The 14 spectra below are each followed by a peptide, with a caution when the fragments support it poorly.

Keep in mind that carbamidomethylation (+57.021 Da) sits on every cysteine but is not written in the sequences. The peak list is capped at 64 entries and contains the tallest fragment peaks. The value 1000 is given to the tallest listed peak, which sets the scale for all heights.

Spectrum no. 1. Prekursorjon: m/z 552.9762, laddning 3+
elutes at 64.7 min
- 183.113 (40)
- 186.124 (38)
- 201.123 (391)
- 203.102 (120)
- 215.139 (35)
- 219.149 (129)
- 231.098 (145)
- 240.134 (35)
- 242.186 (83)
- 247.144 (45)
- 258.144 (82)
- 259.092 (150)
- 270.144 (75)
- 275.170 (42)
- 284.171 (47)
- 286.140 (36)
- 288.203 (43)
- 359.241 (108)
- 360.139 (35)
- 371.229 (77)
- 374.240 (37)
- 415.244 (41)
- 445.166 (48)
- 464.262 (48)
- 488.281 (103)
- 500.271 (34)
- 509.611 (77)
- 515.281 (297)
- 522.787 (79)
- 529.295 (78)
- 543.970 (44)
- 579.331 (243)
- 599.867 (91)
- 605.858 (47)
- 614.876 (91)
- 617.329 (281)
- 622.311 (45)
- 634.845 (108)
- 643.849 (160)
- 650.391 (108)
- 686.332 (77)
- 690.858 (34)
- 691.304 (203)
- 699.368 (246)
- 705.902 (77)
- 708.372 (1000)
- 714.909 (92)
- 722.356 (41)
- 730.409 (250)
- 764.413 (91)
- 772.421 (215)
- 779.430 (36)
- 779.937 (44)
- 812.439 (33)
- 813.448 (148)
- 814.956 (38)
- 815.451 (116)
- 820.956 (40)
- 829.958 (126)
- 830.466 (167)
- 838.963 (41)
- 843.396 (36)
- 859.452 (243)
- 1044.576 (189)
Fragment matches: 359.241 [y3 +LRA] | 488.281 [y4 +E] | 617.329 [y5 +E] | 730.409 [y6 +L] | 859.452 [y7 +E] | 1044.576 [y9 +GK] | 522.787 [y9++] | 579.331 [y10++ +I] | 643.849 [y11++ +E] | 708.372 [y12++ +E] | 772.421 [y13++ +K] | 515.281 [y13+++] | 242.186 [b2 +LK] | 371.229 [b3 +E] | 500.271 [b4 +E] | 464.262 [b8++] | 634.845 [y11-H2O++] | 699.368 [y12-H2O++] | 186.124 [internal GK] | 231.098 [internal EE-CO] | 240.134 [internal KE-H2O] | 258.144 [internal KE] | 259.092 [internal EE]
Assignment: LKEEIGKELEELRA
Assignment confidence: very strong

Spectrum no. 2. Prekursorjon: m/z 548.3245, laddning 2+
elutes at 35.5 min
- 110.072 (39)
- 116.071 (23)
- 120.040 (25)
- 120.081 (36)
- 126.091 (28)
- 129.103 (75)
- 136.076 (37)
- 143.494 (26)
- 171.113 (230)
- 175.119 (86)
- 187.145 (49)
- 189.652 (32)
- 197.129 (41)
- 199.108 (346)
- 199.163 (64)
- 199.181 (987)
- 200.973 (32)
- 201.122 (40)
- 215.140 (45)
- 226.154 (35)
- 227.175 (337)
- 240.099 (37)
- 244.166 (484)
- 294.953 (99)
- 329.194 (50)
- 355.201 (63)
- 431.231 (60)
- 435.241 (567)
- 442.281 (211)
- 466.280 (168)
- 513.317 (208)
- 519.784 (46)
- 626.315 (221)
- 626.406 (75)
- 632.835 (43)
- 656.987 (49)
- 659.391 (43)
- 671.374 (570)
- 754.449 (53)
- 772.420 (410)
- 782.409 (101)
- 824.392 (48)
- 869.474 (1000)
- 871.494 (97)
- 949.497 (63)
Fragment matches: 116.071 [y1 +P] | 215.140 [y2 +V] | 329.194 [y6++] | 772.420 [y7 +D] | 869.474 [y8 +P] | 435.241 [y8++] | 227.175 [b2 +II] | 197.129 [y2-H2O] | 199.181 [a2]
Assignment: IIPDSKINVP
Assignment confidence: moderate
Runners-up: LLPTGAGLEPK [very weak]

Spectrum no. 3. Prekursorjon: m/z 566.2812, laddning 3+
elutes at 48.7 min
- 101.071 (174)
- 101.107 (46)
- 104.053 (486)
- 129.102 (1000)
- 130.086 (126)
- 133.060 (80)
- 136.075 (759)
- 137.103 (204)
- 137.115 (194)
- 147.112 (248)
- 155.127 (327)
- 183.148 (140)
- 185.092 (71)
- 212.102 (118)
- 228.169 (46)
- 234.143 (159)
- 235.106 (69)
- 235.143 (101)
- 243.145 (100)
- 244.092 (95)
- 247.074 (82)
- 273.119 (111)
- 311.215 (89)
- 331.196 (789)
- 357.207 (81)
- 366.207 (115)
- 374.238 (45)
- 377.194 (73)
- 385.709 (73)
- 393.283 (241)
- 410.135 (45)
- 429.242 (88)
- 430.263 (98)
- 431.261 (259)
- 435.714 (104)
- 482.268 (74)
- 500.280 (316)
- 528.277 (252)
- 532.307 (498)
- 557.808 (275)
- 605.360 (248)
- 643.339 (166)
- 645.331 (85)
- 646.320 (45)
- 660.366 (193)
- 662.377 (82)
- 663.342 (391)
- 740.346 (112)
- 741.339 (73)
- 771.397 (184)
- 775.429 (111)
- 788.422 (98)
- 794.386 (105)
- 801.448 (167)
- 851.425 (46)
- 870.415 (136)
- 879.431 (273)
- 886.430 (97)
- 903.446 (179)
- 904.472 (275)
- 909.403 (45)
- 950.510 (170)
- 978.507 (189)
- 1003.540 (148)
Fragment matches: 147.112 [y1 +K] | 374.238 [y3 +NL] | 431.261 [y4 +G] | 532.307 [y5 +T] | 660.366 [y6 +Q] | 788.422 [y7 +Q] | 903.446 [y8 +D] | 243.145 [b2 +KN] | 429.242 [b4 +SV] | 500.280 [b5 +A] | 663.342 [b6 +Y] | 794.386 [b7 +M] | 909.403 [b8 +D] | 129.102 [y1-H2O] | 130.086 [y1-NH3] | 357.207 [y3-NH3] | 643.339 [y6-NH3] | 771.397 [y7-NH3] | 385.709 [y7-H2O++] | 886.430 [y8-NH3] | 482.268 [b5-H2O] | 645.331 [b6-H2O] | 646.320 [b6-NH3] | 101.107 [a1] | 235.106 [internal AY] | 244.092 [internal DQ] | 247.074 [internal MD] | 273.119 [internal TGN] | 410.135 [internal YMD] | 101.071 [immonium Q] | 104.053 [immonium M] | 136.075 [immonium Y]
Assignment: KNSVAYMDQQTGNLK
Assignment confidence: very strong

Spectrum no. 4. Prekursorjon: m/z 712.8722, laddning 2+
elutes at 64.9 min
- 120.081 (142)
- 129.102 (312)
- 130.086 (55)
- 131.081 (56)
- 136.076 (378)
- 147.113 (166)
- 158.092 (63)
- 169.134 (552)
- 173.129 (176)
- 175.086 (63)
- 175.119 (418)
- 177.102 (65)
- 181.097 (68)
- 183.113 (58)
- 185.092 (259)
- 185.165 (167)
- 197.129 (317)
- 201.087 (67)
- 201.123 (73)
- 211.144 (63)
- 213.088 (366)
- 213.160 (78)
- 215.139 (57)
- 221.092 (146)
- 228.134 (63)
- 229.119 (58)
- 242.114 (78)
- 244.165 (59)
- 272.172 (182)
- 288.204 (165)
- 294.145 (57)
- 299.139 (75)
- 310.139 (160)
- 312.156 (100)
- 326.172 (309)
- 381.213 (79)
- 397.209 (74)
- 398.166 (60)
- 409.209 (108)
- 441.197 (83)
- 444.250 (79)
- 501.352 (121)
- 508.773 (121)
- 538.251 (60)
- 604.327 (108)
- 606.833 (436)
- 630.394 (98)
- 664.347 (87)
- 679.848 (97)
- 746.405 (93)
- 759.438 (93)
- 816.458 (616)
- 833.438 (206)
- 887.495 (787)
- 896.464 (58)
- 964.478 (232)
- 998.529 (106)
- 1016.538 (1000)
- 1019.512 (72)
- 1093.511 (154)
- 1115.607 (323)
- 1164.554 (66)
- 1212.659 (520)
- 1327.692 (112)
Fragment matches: 175.119 [y1 +R] | 501.352 [y4 +VKV] | 630.394 [y5 +E] | 759.438 [y6 +E] | 816.458 [y7 +G] | 887.495 [y8 +A] | 444.250 [y8++] | 1016.538 [y9 +E] | 508.773 [y9++] | 1115.607 [y10 +V] | 1212.659 [y11 +P] | 606.833 [y11++] | 1327.692 [y12 +D] | 664.347 [y12++] | 213.088 [b2 +PD] | 310.139 [b3 +P] | 409.209 [b4 +V] | 538.251 [b5 +E] | 158.092 [y1-NH3] | 998.529 [y9-H2O] | 185.092 [a2] | 381.213 [a4] | 169.134 [internal PV-CO] | 197.129 [internal PV] | 201.087 [internal EA] | 201.123 [internal VE-CO] | 229.119 [internal VE] | 312.156 [internal DPV] | 326.172 [internal PVE] | 397.209 [internal PVEA] | 441.197 [internal DPVE]
Assignment: PDPVEAGEEVKVR
Assignment confidence: very strong

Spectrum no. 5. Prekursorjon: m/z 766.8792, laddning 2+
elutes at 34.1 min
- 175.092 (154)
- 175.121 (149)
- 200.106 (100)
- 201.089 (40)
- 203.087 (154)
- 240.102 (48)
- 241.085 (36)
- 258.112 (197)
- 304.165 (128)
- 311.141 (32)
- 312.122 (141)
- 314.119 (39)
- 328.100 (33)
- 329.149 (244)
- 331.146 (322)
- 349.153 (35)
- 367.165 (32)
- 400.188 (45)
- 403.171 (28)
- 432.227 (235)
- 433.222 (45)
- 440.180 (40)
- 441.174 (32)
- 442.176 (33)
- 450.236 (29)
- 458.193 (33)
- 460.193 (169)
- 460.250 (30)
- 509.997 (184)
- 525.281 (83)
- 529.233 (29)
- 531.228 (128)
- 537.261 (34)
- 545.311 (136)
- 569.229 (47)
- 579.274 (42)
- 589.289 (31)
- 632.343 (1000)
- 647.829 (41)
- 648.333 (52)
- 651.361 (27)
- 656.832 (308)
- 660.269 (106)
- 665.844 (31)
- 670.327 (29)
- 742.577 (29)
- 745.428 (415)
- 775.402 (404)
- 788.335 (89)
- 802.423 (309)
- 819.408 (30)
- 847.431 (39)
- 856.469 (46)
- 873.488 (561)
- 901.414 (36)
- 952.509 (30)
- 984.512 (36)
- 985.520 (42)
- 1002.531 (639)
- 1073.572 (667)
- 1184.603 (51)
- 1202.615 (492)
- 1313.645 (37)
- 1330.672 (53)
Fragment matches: 175.121 [y1 +R] | 304.165 [y2 +E] | 432.227 [y3 +Q] | 545.311 [y4 +I] | 632.343 [y5 +S] | 745.428 [y6 +I] | 873.488 [y7 +Q] | 1002.531 [y8 +E] | 1073.572 [y9 +A] | 1202.615 [y10 +E] | 1330.672 [y11 +Q] | 665.844 [y11++] | 203.087 [b2 +MA] | 331.146 [b3 +Q] | 460.193 [b4 +E] | 531.228 [b5 +A] | 660.269 [b6 +E] | 788.335 [b7 +Q] | 901.414 [b8 +I] | 856.469 [y7-NH3] | 1184.603 [y10-H2O] | 1313.645 [y11-NH3] | 656.832 [y11-H2O++] | 314.119 [b3-NH3] | 442.176 [b4-H2O] | 175.092 [a2] | 200.106 [internal AQ] | 201.089 [internal EA] | 240.102 [internal QE-H2O] | 258.112 [internal QE] | 329.149 [internal AQE] | 400.188 [internal AQEA] | 458.193 [internal QEAE]
Assignment: MAQEAEQISIQER
Assignment confidence: very strong

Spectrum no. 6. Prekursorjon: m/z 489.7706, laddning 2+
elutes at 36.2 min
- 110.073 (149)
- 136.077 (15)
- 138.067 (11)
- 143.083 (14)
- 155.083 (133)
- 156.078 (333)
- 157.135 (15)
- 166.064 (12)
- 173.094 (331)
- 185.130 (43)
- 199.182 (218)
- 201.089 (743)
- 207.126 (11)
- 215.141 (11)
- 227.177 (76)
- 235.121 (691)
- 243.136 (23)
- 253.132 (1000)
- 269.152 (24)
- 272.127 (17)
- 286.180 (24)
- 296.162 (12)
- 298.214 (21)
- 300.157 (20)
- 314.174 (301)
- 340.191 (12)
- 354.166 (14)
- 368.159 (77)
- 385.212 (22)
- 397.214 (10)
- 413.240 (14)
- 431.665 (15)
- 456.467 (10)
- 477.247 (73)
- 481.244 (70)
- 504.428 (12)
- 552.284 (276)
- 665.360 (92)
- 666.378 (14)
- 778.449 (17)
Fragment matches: 156.078 [y1 +H] | 253.132 [y2 +P] | 368.159 [y3 +D] | 481.244 [y4 +I] | 552.284 [y5 +A] | 665.360 [y6 +I] | 778.449 [y7 +L] | 201.089 [b2 +AE] | 314.174 [b3 +L] | 138.067 [y1-H2O] | 235.121 [y2-H2O] | 296.162 [b3-H2O] | 173.094 [a2] | 286.180 [a3] | 157.135 [internal IA-CO] | 185.130 [internal IA] | 199.182 [internal LI-CO] | 215.141 [internal EL-CO] | 227.177 [internal LI] | 243.136 [internal EL] | 298.214 [internal LIA] | 300.157 [internal AID] | 397.214 [internal AIDP] | 413.240 [internal IAID] | 110.073 [immonium H]
Assignment: AELIAIDPH
Assignment confidence: very strong

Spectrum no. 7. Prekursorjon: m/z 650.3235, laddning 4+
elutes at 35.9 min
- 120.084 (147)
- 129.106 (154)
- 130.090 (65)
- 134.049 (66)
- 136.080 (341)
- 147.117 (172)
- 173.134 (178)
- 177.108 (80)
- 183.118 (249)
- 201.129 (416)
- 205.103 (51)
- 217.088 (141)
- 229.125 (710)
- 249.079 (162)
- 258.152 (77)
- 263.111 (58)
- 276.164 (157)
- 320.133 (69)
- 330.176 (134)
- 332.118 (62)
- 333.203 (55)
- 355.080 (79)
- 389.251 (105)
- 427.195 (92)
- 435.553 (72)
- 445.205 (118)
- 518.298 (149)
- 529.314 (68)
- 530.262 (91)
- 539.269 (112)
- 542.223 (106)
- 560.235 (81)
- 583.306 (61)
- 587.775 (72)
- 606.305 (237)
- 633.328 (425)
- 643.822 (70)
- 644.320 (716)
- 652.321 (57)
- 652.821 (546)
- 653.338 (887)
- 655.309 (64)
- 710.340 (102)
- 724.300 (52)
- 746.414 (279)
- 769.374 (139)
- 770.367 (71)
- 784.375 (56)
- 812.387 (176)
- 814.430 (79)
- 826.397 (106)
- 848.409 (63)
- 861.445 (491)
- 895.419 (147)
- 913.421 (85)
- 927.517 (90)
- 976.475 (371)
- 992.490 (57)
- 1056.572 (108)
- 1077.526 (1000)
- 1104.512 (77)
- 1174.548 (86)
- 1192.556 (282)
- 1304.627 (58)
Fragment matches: 263.111 [b4++] | 320.133 [b5++ +N]
Assignment: [Gln->pyro-Glu]-QEHFNKKIERLDTDDLDEIEK
Assignment confidence: weak

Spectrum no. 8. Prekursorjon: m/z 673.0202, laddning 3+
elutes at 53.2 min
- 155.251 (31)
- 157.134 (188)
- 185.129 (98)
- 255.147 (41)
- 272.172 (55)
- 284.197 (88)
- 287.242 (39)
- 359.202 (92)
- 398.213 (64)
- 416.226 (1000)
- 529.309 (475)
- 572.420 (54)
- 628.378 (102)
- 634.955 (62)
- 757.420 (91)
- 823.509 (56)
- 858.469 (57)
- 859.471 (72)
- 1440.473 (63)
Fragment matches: 272.172 [y2 +PR] | 359.202 [y3 +S] | 416.226 [y4 +G] | 529.309 [y5 +L] | 628.378 [y6 +V] | 757.420 [y7 +E] | 858.469 [y8 +T] | 185.129 [b2 +AI] | 284.197 [b3 +V] | 255.147 [y2-NH3] | 398.213 [y4-H2O] | 157.134 [a2]
Assignment: AIVTSGELDSSVTEVLGSPR
Assignment confidence: strong

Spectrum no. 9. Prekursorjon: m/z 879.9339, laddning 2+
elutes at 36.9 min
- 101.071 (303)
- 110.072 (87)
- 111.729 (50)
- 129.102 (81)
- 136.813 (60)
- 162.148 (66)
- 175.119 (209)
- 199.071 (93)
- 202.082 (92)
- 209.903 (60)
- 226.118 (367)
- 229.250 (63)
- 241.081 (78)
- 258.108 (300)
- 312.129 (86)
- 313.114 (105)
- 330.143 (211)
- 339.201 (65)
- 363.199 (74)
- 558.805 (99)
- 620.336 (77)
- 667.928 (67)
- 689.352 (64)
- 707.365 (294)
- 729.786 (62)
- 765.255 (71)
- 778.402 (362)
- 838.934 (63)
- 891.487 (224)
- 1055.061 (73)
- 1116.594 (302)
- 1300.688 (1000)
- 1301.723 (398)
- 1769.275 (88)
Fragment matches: 175.119 [y1 +R] | 363.199 [y3 +ST] | 620.336 [y6 +SVA] | 707.365 [y7 +S] | 778.402 [y8 +A] | 891.487 [y9 +L] | 1116.594 [y11 +PQ] | 558.805 [y11++] | 1300.688 [y13 +PS] | 202.082 [b2 +NS] | 330.143 [b3 +Q] | 689.352 [y7-H2O] | 312.129 [b3-H2O] | 313.114 [b3-NH3] | 226.118 [internal PQ] | 258.108 [internal QE] | 339.201 [internal PQL] | 101.071 [immonium Q]
Assignment: NSQEPSPQLASSVASTR
Assignment confidence: very strong

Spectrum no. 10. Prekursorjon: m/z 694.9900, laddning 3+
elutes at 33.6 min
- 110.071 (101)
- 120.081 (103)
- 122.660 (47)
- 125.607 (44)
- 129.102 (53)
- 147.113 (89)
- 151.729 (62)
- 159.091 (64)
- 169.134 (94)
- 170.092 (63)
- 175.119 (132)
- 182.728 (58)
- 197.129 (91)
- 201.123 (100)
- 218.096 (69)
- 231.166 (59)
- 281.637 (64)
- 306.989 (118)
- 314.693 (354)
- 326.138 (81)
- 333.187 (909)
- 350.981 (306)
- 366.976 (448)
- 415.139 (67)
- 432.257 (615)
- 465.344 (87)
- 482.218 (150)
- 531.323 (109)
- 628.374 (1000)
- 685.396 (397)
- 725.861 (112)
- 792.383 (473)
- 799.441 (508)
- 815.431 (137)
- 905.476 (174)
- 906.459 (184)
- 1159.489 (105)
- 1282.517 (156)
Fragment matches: 175.119 [y1 +R] | 333.187 [y3 +GT] | 432.257 [y4 +V] | 531.323 [y5 +V] | 628.374 [y6 +P] | 314.693 [y6++] | 685.396 [y7 +G] | 799.441 [y8 +N] | 169.134 [internal PV-CO] | 197.129 [internal PV] | 110.071 [immonium H]
Assignment: MVHPNVICDGCNGPVVGTR via the M+1 peak
Assignment confidence: weak
Runners-up: MVHPN[Deamidated]VICDGCNGPVVGTR [weak]; MVHPNVICDGCN[Deamidated]GPVVGTR [very weak]

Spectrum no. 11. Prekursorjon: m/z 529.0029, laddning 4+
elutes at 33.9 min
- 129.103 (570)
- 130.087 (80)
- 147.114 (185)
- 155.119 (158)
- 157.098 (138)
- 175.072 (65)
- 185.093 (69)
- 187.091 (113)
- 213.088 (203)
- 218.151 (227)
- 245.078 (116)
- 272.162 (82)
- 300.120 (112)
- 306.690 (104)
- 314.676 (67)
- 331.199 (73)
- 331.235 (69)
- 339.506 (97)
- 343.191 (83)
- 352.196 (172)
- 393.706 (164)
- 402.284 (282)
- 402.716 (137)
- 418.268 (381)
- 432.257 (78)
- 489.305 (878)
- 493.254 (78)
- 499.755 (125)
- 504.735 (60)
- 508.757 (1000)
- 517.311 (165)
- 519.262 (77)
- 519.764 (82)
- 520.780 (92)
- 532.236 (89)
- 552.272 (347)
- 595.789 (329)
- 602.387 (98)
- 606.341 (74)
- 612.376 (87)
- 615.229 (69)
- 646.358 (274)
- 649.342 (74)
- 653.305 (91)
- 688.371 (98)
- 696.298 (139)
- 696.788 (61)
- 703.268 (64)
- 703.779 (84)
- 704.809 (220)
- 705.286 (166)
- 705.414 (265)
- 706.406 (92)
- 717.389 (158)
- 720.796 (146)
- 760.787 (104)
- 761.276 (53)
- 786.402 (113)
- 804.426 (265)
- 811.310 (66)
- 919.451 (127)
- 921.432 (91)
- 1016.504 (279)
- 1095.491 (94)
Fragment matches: 147.114 [y1 +K] | 402.284 [y3 +VR] | 517.311 [y4 +D] | 646.358 [y5 +E] | 717.389 [y6 +A] | 804.426 [y7 +S] | 402.716 [y7++] | 919.451 [y8 +D] | 1016.504 [y9 +P] | 508.757 [y9++] | 339.506 [y9+++] | 552.272 [y10++ +S] | 595.789 [y11++ +S] | 653.305 [y12++ +D] | 129.103 [y1-H2O] | 130.087 [y1-NH3] | 314.676 [y5-H2O++] | 499.755 [y9-H2O++] | 157.098 [internal SP-CO] | 175.072 [internal SS] | 185.093 [internal SP] | 213.088 [internal PD] | 245.078 [internal ED] | 300.120 [internal SPD] | 615.229 [internal PDSAED]
Assignment: SVVYAKCDSSPDSAEDVRK
Assignment confidence: very strong

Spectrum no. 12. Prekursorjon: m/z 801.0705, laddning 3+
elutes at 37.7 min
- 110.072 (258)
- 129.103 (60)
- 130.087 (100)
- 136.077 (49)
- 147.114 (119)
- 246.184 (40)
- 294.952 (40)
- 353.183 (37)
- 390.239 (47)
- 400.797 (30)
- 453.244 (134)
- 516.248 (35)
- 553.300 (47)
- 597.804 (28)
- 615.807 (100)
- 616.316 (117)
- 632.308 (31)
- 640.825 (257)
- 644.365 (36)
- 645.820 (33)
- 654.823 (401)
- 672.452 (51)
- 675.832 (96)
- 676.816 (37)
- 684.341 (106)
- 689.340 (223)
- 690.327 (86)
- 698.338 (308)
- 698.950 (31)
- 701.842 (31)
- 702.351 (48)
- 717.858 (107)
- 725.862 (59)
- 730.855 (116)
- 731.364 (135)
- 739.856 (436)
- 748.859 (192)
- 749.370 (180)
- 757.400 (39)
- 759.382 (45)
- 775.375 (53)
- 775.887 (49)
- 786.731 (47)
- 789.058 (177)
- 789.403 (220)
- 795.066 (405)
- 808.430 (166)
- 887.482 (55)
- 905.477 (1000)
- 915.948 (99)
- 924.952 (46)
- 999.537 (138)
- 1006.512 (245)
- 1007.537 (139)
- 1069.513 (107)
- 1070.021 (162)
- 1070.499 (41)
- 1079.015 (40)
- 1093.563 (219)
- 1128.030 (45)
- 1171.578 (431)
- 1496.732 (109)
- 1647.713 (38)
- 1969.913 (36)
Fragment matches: 147.114 [y1 +K] | 246.184 [y2 +V] | 390.239 [y4 +GS] | 553.300 [y5 +Y] | 808.430 [y8 +PSA] | 905.477 [y9 +P] | 453.244 [y9++] | 1006.512 [y10 +T] | 1093.563 [y11 +S] | 615.807 [y12++ +H] | 701.842 [y14++ +GD] | 999.537 [b8] | 654.823 [b11++ +GDH] | 698.338 [b12++ +S] | 1496.732 [b13 +T] | 924.952 [b17++] | 129.103 [y1-H2O] | 130.087 [y1-NH3] | 645.820 [b11-H2O++] | 689.340 [b12-H2O++] | 739.856 [b13-H2O++] | 915.948 [b17-H2O++] | 1069.513 [b20-H2O++] | 1070.021 [b20-NH3++] | 795.066 [p-H2O+++] | 353.183 [internal PPSA] | 516.248 [internal PPSAY] | 110.072 [immonium H] | 136.077 [immonium Y]
Assignment: [Acetyl]-ILCKLSLEGDHSTPPSAYGSVK
Assignment confidence: strong

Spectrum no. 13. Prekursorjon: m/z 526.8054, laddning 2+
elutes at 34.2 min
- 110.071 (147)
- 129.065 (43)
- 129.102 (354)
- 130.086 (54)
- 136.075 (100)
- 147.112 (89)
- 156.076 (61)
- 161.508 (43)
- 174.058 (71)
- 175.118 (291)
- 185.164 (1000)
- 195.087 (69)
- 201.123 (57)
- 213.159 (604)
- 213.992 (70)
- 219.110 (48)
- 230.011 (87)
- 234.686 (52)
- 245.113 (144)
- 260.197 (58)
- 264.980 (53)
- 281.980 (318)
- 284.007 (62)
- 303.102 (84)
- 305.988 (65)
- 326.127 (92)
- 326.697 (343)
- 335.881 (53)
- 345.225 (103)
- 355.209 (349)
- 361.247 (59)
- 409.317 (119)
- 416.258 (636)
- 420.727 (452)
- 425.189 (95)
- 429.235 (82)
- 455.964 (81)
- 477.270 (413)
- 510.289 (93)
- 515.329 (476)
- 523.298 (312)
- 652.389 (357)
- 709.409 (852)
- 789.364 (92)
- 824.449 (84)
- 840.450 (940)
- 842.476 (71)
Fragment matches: 175.118 [y1 +R] | 345.225 [y3 +AV] | 416.258 [y4 +A] | 515.329 [y5 +V] | 652.389 [y6 +H] | 326.697 [y6++] | 709.409 [y7 +G] | 355.209 [y7++] | 840.450 [y8 +M] | 420.727 [y8++] | 477.270 [y9++ +L] | 213.159 [b2 +VL] | 185.164 [a2] | 195.087 [internal GH] | 326.127 [internal MGH] | 110.071 [immonium H]
Assignment: VLMGHVAAVR
Assignment confidence: very strong

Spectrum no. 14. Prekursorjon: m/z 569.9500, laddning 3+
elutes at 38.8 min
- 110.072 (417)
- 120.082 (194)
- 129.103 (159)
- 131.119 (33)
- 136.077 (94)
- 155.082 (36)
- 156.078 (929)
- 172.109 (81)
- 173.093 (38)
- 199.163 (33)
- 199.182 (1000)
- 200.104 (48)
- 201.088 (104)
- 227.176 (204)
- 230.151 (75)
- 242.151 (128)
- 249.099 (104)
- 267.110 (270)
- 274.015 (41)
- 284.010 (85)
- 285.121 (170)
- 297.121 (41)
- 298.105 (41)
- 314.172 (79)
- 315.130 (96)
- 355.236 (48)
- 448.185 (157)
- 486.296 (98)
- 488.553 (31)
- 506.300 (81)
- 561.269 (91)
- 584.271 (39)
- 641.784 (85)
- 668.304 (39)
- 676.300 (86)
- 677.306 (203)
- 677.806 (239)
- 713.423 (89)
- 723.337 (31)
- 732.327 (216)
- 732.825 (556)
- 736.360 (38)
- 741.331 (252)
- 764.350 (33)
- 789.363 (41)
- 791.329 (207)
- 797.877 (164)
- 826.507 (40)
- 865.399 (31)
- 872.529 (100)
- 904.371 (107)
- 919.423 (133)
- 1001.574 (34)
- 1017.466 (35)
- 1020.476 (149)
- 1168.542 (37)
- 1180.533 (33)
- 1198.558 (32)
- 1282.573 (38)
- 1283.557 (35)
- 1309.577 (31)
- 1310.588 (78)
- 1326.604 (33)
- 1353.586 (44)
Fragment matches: 156.078 [y1 +H] | 285.121 [y2 +E] | 448.185 [y3 +Y] | 561.269 [y4 +I] | 676.300 [y5 +D] | 791.329 [y6 +D] | 919.423 [y7 +K] | 1020.476 [y8 +T] | 584.271 [y9++ +F] | 1282.573 [y10 +D] | 641.784 [y10++] | 1353.586 [y11 +A] | 677.306 [y11++] | 741.331 [y12++ +Q] | 797.877 [y13++ +I] | 227.176 [b2 +II] | 355.236 [b3 +Q] | 267.110 [y2-H2O] | 668.304 [y11-H2O++] | 732.327 [y12-H2O++] | 732.825 [y12-NH3++] | 789.363 [y13-NH3++] | 199.182 [a2] | 172.109 [internal QA-CO] | 200.104 [internal QA] | 230.151 [internal TK] | 242.151 [internal IQ] | 315.130 [internal QAD] | 110.072 [immonium H] | 120.082 [immonium F] | 136.077 [immonium Y] | 677.806 [y11++ 13C]
Assignment: IIQADFTKDDIYEH
Assignment confidence: very strong

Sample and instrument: The biological material was derived from Homo sapiens. Peptide fragmentation: HCD.